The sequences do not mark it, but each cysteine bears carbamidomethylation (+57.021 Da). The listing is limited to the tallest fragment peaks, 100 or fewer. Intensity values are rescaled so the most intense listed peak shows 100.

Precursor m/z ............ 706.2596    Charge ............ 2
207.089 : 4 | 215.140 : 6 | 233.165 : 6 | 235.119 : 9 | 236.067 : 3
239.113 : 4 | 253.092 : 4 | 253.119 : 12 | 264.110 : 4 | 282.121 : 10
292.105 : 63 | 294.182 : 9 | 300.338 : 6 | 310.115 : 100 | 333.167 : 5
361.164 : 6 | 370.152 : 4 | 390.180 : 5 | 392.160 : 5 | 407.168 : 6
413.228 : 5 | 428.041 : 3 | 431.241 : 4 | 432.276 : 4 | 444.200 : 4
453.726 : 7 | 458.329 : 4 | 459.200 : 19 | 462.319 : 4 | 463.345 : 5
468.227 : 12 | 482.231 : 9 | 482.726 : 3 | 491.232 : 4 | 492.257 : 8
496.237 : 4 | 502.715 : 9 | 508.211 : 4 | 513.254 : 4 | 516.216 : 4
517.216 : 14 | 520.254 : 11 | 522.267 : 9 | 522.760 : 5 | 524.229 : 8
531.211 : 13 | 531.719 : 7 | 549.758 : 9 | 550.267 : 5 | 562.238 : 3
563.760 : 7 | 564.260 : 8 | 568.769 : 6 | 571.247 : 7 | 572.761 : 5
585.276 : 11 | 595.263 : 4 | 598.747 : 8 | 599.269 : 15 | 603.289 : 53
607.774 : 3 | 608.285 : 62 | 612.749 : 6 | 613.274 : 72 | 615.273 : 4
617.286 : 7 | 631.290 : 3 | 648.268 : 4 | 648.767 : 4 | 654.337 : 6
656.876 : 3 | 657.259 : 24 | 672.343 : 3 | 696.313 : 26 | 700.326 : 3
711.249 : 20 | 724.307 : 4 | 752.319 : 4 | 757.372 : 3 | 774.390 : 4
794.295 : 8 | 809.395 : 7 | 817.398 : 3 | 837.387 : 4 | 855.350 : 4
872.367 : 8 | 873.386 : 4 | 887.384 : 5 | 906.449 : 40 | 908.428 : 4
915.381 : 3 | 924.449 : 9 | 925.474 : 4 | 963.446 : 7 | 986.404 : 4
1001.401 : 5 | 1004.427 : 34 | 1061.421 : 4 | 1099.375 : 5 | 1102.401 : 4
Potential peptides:
1. GDHPLT(+79.97)PGS(+79.97)HYA (prob. 99%)
Modified residues: phosphorylation on T6 and phosphorylation on S9; Elemental formula: C55H80N16O24P2; Theoretical neutral mass: 1410.5007 Da; Share of listed intensity explained: 48%; Cleavages seen: 7 of 11; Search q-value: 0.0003; Measured neutral mass: 1410.505 Da; Residues whose order the peaks leave open: G1-H3, P7-G8, Y11-A12
Ions assigned: 253.119 = y2+ | 390.180 = y3+ | 711.249 = y6+ | 1102.401 = y9+ | 310.115 = b3+ | 407.168 = b4+ | 520.254 = b5+ | 855.350 = b8+ | 459.200 = y4-H3PO4+ | 516.216 = y5-H3PO4+ | 613.274 = y6-H3PO4+ | 794.295 = y7-H3PO4+ | 1004.427 = y9-H3PO4+ | 502.715 = y9-H3PO4++ | 571.247 = y10-H3PO4++ | 292.105 = b3-H2O+ | 603.289 = b6-H3PO4+ | 757.372 = b8-H3PO4+ | 1061.421 = b10-H3PO4+ | 531.211 = b10-H3PO4++ | 612.749 = b11-H3PO4++ | 282.121 = a3+ | 492.257 = a5+ | 235.119 = internal-HP | 253.092 = internal-DH | 392.160 = internal-PLT(+79.97)

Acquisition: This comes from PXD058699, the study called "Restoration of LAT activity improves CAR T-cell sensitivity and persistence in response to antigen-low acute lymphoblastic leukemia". The sample under study is from Homo sapiens. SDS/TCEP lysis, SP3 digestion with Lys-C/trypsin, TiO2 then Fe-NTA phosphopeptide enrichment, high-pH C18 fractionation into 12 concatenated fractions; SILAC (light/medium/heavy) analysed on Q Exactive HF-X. Sample conditions: strain: Jurkat (CD22BBz CAR clone) co-incubated with NALM6; material: cells; time: 15 min co-incubation; extract: phosphopeptides (TiO2 and Fe-NTA enrichment); fraction: high pH fraction 11. Enzymatic digestion was performed using trypsin. Instrument: Q Exactive HF-X; fragmentation: HCD.